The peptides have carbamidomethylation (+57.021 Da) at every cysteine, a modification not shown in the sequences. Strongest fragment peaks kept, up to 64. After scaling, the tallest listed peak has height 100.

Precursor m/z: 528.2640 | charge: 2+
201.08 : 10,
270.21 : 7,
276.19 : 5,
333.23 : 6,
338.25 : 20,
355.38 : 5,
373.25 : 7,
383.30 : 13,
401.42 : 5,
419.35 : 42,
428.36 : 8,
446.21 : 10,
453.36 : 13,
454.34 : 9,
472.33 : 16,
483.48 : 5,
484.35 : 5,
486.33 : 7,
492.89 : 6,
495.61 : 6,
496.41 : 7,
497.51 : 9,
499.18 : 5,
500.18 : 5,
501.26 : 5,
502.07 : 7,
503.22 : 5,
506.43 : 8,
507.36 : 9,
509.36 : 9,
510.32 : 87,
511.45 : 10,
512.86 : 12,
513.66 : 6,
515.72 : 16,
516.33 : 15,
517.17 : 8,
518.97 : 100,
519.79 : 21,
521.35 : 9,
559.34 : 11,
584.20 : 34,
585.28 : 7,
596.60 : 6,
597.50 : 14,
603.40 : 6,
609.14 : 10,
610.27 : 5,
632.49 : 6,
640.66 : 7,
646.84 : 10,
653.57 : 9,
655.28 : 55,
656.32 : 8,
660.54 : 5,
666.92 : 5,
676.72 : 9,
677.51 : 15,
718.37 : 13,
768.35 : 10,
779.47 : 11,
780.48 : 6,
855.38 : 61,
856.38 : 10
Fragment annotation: 338.25 [y2 +YR] | 584.20 [y4 +MD] | 655.28 [y5 +A] | 768.35 [y6 +I] | 855.38 [y7 +S] | 428.36 [y7²⁺] | 201.08 [b2 +VT] | 472.33 [b5 +SIA] | 603.40 [b6 +M] | 718.37 [b7 +D] | 419.35 [y7-H2O²⁺] | 270.21 [b3-H2O] | 383.30 [b4-H2O] | 373.25 [a4] | 518.97 [precursor-H2O²⁺] | 656.32 [y5 iso1] | 856.38 [y7 iso1]
Proposed sequence: VTSIAMDYR
Match confidence: 0.99
Mods: none
Formula: C45H74N12O15S
Calculated monoisotopic mass: 1054.5117 Da
Precursor error: +1.6 ppm
Residues whose order the peaks leave open: V1-T2, Y8-R9

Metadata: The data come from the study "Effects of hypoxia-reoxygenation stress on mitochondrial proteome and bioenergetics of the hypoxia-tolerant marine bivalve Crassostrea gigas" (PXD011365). The sample was obtained from Magallana gigas. The sample: material: gill mitochondria; extract: phosphoprotein-enriched mitochondrial proteins. The protein sample was treated with trypsin for digestion. Fragment m/z values are accurate only to about 0.5.